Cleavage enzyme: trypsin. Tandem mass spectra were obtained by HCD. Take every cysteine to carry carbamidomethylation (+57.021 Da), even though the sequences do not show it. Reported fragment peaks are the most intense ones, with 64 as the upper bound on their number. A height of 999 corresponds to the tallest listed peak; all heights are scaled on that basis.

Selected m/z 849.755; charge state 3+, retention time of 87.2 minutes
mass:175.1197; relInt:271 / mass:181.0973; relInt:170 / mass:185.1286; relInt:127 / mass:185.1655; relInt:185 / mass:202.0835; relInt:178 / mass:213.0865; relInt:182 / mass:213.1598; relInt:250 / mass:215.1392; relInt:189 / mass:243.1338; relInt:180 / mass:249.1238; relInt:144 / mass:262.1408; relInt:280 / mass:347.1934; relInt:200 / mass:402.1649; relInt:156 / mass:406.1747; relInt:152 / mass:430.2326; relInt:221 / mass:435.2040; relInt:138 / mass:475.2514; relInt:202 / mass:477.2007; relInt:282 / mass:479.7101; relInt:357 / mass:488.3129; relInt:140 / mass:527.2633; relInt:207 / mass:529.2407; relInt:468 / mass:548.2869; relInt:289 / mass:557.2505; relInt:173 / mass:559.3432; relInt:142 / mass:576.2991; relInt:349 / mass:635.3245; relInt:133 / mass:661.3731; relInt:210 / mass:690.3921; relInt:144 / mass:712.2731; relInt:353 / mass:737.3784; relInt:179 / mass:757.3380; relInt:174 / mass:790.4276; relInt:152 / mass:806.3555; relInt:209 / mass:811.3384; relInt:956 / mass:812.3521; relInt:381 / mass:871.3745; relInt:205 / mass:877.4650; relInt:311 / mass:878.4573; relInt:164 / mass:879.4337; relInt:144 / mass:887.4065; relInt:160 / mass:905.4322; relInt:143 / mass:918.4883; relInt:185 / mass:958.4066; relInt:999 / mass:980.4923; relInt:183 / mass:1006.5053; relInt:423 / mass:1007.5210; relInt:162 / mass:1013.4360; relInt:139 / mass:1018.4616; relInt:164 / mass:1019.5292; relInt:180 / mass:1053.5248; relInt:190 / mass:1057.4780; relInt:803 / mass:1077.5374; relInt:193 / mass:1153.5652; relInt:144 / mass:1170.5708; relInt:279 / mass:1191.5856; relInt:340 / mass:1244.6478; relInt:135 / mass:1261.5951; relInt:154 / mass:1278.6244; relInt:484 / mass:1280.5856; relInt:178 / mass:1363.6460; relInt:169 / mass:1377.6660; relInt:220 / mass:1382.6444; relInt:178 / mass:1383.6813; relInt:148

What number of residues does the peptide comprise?
It contains 23 residues.

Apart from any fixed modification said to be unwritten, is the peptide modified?
No modifications to list.

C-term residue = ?
Lysine (K)

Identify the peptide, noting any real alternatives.
HCLDADVFVLVSNAESTLTQAEK (99%)

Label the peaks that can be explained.
b8 = 958.4066, b7 = 811.3384, b9 = 1057.4780, y12 = 1278.6244, b9(2+) = 529.2407, y9 = 1006.5053, b8(2+) = 479.7101, b6 = 712.2731, y5 = 576.2991, y11 = 1191.5856, y8 = 877.4650, b10 = 1170.5708, internal VL = 213.1598, y8-H2O(2+) = 430.2326, y13 = 1377.6660, y4 = 475.2514, y3 = 347.1934, y10 = 1077.5374, internal TL = 215.1392, y17(2+) = 918.4883, internal VL-CO = 185.1655, y14-NH3(2+) = 737.3784, internal SN = 202.0835, internal SNAE = 402.1649, y12-NH3 = 1261.5951, y7 = 790.4276, b7(2+) = 406.1747, b11(2+) = 635.3245

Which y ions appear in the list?
y3, y4, y5, y7, y8, y9, y10, y11, y12, y13 and y17.

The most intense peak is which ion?
Ion: b8. m/z: 958.4066. Corresponds to the first 8 residues (HCLDADVF), charge 1+.

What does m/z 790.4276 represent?
m/z 790.4276 represents y7, namely the last 7 residues (TLTQAEK), charge 1+.

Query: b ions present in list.
b6, b7, b8, b9, b10 and b11.